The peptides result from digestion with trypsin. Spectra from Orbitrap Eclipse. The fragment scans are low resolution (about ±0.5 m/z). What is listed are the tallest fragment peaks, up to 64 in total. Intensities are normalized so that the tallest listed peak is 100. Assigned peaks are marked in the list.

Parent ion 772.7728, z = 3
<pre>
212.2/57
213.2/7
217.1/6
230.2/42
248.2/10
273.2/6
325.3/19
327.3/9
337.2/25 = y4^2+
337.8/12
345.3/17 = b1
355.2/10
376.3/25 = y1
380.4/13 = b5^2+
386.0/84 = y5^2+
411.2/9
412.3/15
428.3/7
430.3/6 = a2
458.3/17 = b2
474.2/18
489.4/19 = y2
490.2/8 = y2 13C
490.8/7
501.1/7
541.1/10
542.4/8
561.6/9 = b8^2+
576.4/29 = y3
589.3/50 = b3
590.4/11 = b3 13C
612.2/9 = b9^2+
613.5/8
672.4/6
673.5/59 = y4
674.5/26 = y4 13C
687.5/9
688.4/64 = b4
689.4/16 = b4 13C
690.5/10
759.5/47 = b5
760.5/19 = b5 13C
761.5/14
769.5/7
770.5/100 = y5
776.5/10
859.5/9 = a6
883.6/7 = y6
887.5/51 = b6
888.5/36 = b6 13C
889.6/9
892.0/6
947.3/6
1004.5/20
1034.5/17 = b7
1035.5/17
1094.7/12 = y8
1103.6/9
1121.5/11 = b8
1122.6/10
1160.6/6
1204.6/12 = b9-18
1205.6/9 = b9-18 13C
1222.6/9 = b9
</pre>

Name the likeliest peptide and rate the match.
{"(+229.16)-DLMVAQFSTPNLPPSLK(+229.16)": 0.99}

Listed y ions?
y1, y2, y3, y4, y5, y6 and y8.

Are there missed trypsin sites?
No missed cleavages.